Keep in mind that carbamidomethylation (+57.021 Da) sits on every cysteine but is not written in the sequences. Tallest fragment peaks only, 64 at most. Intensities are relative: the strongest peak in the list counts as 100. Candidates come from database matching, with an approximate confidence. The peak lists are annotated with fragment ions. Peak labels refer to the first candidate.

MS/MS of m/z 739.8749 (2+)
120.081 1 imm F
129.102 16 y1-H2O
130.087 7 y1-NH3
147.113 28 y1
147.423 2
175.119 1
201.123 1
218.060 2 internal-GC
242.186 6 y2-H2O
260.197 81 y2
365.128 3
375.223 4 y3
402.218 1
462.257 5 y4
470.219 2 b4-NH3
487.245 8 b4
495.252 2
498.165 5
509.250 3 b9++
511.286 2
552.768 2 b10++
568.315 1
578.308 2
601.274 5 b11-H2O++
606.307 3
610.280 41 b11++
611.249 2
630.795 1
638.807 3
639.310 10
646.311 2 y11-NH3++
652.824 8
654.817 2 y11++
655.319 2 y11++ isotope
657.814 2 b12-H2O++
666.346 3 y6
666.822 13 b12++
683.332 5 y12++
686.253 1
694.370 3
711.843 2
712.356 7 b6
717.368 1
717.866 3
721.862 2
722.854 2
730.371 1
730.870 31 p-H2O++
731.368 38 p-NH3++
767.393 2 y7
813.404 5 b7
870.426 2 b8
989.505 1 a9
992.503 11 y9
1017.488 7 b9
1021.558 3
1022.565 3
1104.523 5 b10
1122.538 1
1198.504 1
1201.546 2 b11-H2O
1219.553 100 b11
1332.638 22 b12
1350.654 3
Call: LGCRPQTGFSDIK (prob. 99%)
Elemental formula: C63H103N19O20S
Calculated mass: 1477.7347 Da
Precursor error: +0.3 ppm
Backbone bonds with an ion: 10 of 12
Precursor neutral mass: 1477.735 Da
Order not shown by the fragments: C3-R4, P5-Q6

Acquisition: Recorded for this sample: run type: standard. Fragmentation technique: HCD. Source: synthetic peptides.